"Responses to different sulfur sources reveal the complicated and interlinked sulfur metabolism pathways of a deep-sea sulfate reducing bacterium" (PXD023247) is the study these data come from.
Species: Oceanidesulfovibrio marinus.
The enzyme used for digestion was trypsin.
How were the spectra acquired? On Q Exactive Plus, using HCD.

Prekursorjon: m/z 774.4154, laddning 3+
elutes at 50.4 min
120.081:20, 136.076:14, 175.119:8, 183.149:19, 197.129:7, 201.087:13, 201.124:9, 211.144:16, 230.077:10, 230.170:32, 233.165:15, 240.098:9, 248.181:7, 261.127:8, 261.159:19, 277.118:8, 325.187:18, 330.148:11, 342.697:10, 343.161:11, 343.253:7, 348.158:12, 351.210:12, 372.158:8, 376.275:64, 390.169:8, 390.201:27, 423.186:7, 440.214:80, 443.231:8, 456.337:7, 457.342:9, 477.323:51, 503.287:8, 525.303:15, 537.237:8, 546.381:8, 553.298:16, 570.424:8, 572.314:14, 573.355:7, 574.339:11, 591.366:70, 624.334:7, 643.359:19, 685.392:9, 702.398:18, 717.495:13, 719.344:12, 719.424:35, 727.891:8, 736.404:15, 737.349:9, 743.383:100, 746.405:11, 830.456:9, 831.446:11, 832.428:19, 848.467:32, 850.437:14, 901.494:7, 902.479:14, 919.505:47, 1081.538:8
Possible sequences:
1. LFEIM(+15.99)SIPLNDIAEQNTK(+229.16) | 99%
PTMs: oxidation on M5 and a TMT 6/10/11-plex tag on K18 | Calculated monoisotopic mass: 2320.2187 Da | Mass error: +2.4 ppm | Bonds covered: 11 of 17 | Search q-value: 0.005 | Protein match: Glycine betaine/L-proline ABC transporter substrate-binding protein ProX (proX, A0A6P1ZF96) | Protein positions: 288-305 | Order taken from the database: L1-F2, M5-S6, P8-I12
Interpreted peaks: 440.214 -> internal PLND | 591.366 -> y3 | 376.275 -> y1 | 477.323 -> y2 | 919.505 -> y6 | 719.424 -> y4 | 848.467 -> y5 | 230.170 -> whole tag | 390.201 -> b3 | 120.081 -> imm. F | 183.149 -> internal IP-28 | 832.428 -> b7-18 | 261.159 -> b2 | 325.187 -> internal PLN | 702.398 -> y4-17 | 211.144 -> internal IP | 553.298 -> internal PLNDI | 233.165 -> a2 | 736.404 -> y11^2 | 850.437 -> b7 | 902.479 -> y6-17 | 201.087 -> internal AE | 351.210 -> y4-18^2 | 348.158 -> internal IM(+15.99)S | 719.344 -> b6-18 | 343.161 -> internal LND | 574.339 -> y3-17 | 330.148 -> internal IM(+15.99)S-18 | 831.446 -> y5-17 | 230.077 -> internal ND | 201.124 -> internal SI | 737.349 -> b6 | 830.456 -> y5-18 | 277.118 -> internal FE | 727.891 -> y11-17^2 | 372.158 -> internal EIM(+15.99)-18 | 537.237 -> internal FEIM(+15.99) | 390.169 -> internal EIM(+15.99) | 261.127 -> internal IM(+15.99) | 503.287 -> b4 | 624.334 -> internal PLNDIA | 573.355 -> y3-18 | 901.494 -> y6-18